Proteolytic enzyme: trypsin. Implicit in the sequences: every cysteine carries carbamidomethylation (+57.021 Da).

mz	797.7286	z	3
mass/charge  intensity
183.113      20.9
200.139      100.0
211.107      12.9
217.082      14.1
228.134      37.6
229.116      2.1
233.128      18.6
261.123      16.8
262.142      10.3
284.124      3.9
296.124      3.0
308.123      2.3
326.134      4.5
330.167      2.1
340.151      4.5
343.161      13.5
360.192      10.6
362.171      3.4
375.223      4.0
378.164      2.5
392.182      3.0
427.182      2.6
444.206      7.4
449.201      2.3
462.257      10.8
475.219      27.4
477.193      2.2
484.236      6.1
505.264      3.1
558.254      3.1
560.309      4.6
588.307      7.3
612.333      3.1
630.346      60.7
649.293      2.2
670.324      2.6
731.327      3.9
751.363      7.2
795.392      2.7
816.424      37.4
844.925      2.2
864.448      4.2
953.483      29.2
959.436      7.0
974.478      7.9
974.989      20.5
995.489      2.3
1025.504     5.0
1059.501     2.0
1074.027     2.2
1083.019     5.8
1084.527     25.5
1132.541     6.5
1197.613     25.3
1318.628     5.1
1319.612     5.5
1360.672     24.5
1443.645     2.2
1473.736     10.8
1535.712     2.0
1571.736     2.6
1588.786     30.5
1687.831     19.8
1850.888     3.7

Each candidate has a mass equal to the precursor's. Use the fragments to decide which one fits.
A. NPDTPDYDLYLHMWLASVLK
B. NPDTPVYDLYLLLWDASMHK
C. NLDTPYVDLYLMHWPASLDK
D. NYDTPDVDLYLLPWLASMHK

NLDTPYVDLYLMHWPASLDK, labeled C. For the b and y ions, the match counts are 0 for A, 0 for B, 17 for C and 0 for D.

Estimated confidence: near certain, 99%
Ions assigned: 262.142 [y2 +DK]; 375.223 [y3 +L]; 462.257 [y4 +S]; 630.346 [y6 +PA]; 816.424 [y7 +W]; 953.483 [y8 +H]; 1084.527 [y9 +M]; 1197.613 [y10 +L]; 1360.672 [y11 +Y]; 1473.736 [y12 +L]; 1588.786 [y13 +D]; 1687.831 [y14 +V]; 1850.888 [y15 +Y]; 974.478 [y16(2+) +P]; 228.134 [b2 +NL]; 343.161 [b3 +D]; 444.206 [b4 +T]; 612.333 [y6-H2O]; 1571.736 [y13-NH3]; 1074.027 [y18-NH3(2+)]; 211.107 [b2-NH3]; 326.134 [b3-NH3]; 427.182 [b4-NH3]; 200.139 [a2]; 217.082 [internal DT]; 229.116 [internal LD]; 233.128 [internal PY-CO]; 261.123 [internal PY]; 330.167 [internal LDT]; 360.192 [internal PYV]; 362.171 [internal TPY]; 378.164 [internal YVD]; 392.182 [internal DLY]; 475.219 [internal PYVD]; 484.236 [internal PASLD]; 505.264 [internal DLYL]; 751.363 [internal PYVDLY]